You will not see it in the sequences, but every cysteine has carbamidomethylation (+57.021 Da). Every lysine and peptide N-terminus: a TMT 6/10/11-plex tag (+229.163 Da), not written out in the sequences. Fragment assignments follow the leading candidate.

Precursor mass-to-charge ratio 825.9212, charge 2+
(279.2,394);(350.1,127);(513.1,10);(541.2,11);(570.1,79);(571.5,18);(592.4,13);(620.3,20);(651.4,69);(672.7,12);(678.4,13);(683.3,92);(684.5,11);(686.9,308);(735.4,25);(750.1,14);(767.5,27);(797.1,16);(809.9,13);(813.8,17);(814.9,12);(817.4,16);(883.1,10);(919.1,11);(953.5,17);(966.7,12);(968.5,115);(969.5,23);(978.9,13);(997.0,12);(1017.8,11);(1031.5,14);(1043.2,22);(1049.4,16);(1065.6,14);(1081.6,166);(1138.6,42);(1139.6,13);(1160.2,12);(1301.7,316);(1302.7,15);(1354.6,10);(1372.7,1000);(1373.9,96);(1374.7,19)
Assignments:
y2 279.2
y3 350.1
y6 683.3
b7 968.5
b8 1081.6
b9 1138.6
b10 1301.7
b11 1372.7
b7 13C 969.5
b9 13C 1139.6
b10 13C 1302.7
Call: YLNSGGFIGYAPY, 99%
Modified residues: only the fixed ones; Chemical formula: C77[13C]4H112N15[15N]O21; Monoisotopic mass: 1649.8292 Da; Intensity explained: 70%; Taxon: Homo sapiens; Measured neutral mass: 1649.828 Da; Peptide ends: one end was not made by the enzyme

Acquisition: Source species: Homo sapiens. Enzymatic digestion was performed using trypsin. Spectra were acquired by CID fragmentation; the instrument was Orbitrap Fusion Lumos. Low-resolution MS/MS; allow 0.5 m/z on fragment masses.